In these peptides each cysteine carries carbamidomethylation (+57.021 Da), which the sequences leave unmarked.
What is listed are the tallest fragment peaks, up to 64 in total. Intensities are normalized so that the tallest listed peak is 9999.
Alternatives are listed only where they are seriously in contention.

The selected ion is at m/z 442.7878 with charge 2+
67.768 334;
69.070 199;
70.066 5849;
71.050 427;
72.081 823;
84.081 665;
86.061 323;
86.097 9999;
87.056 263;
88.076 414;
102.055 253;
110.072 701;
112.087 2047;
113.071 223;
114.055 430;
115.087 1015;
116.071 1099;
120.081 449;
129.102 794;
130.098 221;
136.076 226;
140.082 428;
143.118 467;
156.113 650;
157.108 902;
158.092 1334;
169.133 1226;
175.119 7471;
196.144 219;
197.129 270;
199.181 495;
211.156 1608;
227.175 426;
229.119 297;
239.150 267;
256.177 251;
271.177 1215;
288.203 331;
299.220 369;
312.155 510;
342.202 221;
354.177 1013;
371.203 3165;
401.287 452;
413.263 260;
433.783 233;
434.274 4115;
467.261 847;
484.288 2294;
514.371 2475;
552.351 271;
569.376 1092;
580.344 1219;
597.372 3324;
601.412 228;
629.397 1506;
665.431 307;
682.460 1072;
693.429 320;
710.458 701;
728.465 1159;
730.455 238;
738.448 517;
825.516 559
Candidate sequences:
#1 RVDIILR - weak
#2 RVIDILR - very weak
#3 RVLDIIR - very weak
Observed mass: 883.561 Da
Peaks accounted for (top candidate): 72.081 imm. V, 86.097 imm. L/I, 112.087 imm. R-NH3, 157.108 y1-H2O, 158.092 y1-NH3, 175.119 y1, 199.181 int II-CO, 227.175 int II, 229.119 int DI, 239.150 b2-NH3, 256.177 b2, 271.177 y2-NH3, 288.203 y2, 342.202 int DII, 354.177 b3-NH3, 371.203 b3, 401.287 y3, 433.783 precursor-H2O^2, 434.274 precursor-NH3^2, 467.261 b4-NH3, 484.288 b4, 514.371 y4, 569.376 a5, 580.344 b5-NH3, 597.372 b5, 629.397 y5, 682.460 a6, 693.429 b6-NH3, 710.458 b6, 728.465 y6

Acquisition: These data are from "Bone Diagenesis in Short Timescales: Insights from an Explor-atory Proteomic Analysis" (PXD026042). In terms of species, the sample is from Rattus rattus. Exploratory bottom-up proteomics of rat limb bones to see how post-mortem conditions affect bone protein decay over short forensic timescales. Whole carcasses and excised fleshed limbs were exposed on a plastic surface, and defleshed bones were buried in soil. Samples were retrieved at intervals over 28 weeks, with 0-week controls. Sample conditions: material: limb bone; extract: acid-insoluble guanidine hydrochloride extract. Protease: trypsin. Acquired on Q Exactive HF.